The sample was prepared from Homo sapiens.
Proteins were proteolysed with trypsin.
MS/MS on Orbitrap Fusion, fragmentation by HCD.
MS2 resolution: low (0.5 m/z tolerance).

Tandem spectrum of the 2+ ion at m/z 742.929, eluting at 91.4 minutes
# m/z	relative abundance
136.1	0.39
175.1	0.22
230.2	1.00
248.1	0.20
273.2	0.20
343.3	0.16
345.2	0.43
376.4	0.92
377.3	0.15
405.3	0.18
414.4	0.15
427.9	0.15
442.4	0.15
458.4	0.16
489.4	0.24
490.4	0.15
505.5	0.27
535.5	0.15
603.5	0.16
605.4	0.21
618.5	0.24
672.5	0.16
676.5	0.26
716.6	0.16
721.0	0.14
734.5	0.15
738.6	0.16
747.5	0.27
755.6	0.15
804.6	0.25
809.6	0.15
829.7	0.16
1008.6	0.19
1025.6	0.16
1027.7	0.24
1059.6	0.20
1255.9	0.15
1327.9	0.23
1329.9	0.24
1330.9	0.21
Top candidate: [TMT6plex]-DIFAAFNTK[TMT6plex] (0.99)
Elemental formula: C64[13C]8H111N13[15N]2O18
Calculated mass: 1483.8441 Da
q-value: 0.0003
Source protein: Cytochrome c oxidase assembly protein COX18, mitochondrial (COX18, Q8N8Q8)
Organism: Homo sapiens
Observed mass: 1483.843 Da
Ions assigned: 376.4 y1; 738.6 y4; 809.6 y5; 405.3 y5^2; 1027.7 y7; 345.2 b1; 458.4 b2; 605.4 b3; 676.5 b4; 747.5 b5; 1008.6 b7; 505.5 y7-18^2; 377.3 y1 M+1